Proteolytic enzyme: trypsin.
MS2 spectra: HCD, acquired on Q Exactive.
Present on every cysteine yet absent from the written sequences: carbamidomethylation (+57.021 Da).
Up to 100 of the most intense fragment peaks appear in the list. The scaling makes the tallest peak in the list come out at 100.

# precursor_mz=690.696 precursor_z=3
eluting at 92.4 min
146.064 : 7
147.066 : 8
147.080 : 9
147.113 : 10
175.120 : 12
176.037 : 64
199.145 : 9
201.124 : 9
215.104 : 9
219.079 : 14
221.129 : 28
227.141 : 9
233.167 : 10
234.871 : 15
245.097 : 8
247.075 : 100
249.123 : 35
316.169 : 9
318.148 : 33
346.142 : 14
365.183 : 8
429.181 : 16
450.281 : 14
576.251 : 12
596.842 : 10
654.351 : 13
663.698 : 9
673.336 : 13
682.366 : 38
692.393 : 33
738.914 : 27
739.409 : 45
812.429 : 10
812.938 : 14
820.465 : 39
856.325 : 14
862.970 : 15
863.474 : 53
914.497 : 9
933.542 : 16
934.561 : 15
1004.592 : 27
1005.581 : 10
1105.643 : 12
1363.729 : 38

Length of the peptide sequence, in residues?
It has 18 residues.

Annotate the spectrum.
y1 +R 175.120, y3 +FK 450.281, y6 +QEL 820.465, y7 +I 933.542, y8 +A 1004.592, y9 +T 1105.643, y10++ +S 596.842, y12 +GN 1363.729, y12++ 682.366, y13++ +I 738.914, y15++ +TF 862.970, b1 +(+27.99)-M(+15.99) 176.037, b2 +A 247.075, b3 +V 346.142, b4-H2O 429.181, b5-H2O 576.251, a2 219.079, a3 318.148, internal VT 201.124, internal TF-CO 221.129, internal TF 249.123, y13++ iso1 739.409

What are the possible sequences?
1) (+27.99)-M(+15.99)AVTFIGNSTAIQELFKR	probable

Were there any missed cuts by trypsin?
1, C-terminal to K17.

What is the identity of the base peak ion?
The ion at m/z 247.075 is b2, corresponding to the first 2 residues (MA), charge 1+.

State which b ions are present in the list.
b1, b2 and b3.

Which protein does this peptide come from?
Tubulin beta chain (TUBB, P07437, Homo sapiens), residues 363 to 380.